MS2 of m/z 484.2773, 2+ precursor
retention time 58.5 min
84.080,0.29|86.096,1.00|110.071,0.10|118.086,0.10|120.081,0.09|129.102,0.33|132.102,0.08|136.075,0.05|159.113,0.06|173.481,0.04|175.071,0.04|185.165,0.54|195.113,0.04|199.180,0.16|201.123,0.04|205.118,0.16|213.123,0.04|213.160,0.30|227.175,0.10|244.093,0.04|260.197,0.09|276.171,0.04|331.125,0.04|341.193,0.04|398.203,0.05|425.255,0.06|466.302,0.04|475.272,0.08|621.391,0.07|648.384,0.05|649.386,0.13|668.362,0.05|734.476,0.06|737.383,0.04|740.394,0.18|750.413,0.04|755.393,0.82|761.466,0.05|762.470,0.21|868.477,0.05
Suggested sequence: VISSSSFKL
Assignment confidence: 0.99
Molecular formula: C44H74N10O14 | Error: +1.5 ppm | Matched intensity: 61% | Cleavages seen: 5 of 8 | Protein match: COP9 signalosome complex subunit 1 (GPS1, Q13098) | Residues: 310-318 | Species: Homo sapiens | Residues whose order the peaks leave open: S4-F7
Explained peaks:
84.080	imm K-NH3
86.096	imm L/I
120.081	imm F
132.102	y1
175.071	int SS
185.165	a2
201.123	int IS
213.160	b2
260.197	y2
276.171	int FK
475.272	p-H2O++
668.362	y6
737.383	y7-H2O
755.393	y7
868.477	y8

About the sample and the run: Source species: Homo sapiens. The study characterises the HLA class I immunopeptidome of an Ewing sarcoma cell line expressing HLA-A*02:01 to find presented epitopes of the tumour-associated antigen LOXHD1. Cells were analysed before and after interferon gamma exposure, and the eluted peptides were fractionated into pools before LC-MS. Sample conditions: run type: fraction series; strain: SK-N-MC expressing HLA-A*02:01; material: cells; health: Ewing sarcoma; treatment: interferon gamma; dose: 100 IU/mL; time: 24 h; extract: HLA class I peptides (bb7.2 immunoprecipitation); fraction: 1. The peptides were not produced by a protease digestion step. Instrument and fragmentation method: Orbitrap Fusion, HCD.